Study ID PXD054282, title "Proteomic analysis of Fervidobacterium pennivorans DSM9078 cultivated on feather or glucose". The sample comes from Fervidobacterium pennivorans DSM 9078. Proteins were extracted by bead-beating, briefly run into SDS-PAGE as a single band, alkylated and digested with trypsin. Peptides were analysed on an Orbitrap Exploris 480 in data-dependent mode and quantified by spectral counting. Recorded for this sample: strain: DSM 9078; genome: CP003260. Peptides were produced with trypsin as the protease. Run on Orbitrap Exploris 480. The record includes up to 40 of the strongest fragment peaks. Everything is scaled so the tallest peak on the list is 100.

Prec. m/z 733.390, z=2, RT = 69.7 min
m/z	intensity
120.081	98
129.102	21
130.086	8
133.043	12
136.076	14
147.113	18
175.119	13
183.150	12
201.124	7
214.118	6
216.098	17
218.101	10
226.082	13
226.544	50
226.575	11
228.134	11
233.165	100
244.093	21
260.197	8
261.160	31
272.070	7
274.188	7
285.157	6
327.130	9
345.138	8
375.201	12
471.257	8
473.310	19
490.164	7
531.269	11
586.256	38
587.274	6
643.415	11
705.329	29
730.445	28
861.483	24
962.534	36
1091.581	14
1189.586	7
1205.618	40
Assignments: {"y1 +K": 147.11, "y2 +I": 260.20, "y4 +NV": 473.31, "y6 +GI": 643.42, "y7 +S": 730.45, "y8 +M": 861.48, "y9 +T": 962.53, "y10 +E": 1091.58, "y11 +N": 1205.62, "b2 +FI": 261.16, "b3 +N": 375.20, "y1-H2O": 129.10, "y1-NH3": 130.09, "b5-H2O": 587.27, "a2": 233.17, "internal NV": 214.12, "internal NE-CO": 216.10, "internal NE-H2O": 226.08, "internal IN": 228.13, "internal NE": 244.09, "internal GIN": 285.16, "internal NET-H2O": 327.13, "internal NET": 345.14, "immonium F": 120.08}
Hits: {"FINETMSGINVIK": "almost certain, 99%"}
Chemical formula: C65H108N16O20S | Monoisotopic mass: 1464.7647 Da | Intensity explained: 70% | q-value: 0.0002 | Protein match: ABC-type multidrug transport system, ATPase and permease component (Ferpe_1073, H9UCD6) | Position in protein: 196-208 | Organism: Fervidobacterium pennivorans